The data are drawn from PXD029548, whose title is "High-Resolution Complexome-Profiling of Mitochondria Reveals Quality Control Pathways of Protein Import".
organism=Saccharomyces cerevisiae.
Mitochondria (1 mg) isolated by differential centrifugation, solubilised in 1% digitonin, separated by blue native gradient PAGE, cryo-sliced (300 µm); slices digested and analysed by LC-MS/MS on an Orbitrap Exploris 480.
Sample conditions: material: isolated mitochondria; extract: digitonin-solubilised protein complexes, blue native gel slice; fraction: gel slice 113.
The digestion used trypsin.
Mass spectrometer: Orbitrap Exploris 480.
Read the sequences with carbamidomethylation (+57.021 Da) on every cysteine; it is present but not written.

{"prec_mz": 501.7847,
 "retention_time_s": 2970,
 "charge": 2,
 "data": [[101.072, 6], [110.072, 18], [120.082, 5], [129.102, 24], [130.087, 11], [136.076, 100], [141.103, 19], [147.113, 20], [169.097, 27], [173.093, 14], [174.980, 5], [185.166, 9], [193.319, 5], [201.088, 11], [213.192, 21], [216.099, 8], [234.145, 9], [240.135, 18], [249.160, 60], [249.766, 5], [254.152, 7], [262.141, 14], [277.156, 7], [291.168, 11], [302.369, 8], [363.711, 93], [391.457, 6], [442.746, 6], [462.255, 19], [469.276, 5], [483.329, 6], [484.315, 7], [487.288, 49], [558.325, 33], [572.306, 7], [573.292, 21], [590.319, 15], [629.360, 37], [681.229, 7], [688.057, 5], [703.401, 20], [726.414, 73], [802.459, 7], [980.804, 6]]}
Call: YLPAAPVGSK (0.99)
Mods: none
Formula: C47H75N11O13
Calculated monoisotopic mass: 1001.5546 Da
Mass error: +0.3 ppm
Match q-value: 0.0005
Observed mass: 1001.555 Da
Fragment matches:
- 147.113: y1
- 234.145: y2
- 291.168: y3
- 487.288: y5
- 558.325: y6
- 629.360: y7
- 726.414: y8
- 363.711: y8(2+)
- 277.156: b2
- 129.102: y1-18
- 130.087: y1-17
- 469.276: y5-18
- 249.160: a2
- 141.103: internal PA-28
- 169.097: internal PA
- 240.135: internal PAA
- 254.152: internal PVG
- 136.076: immonium Y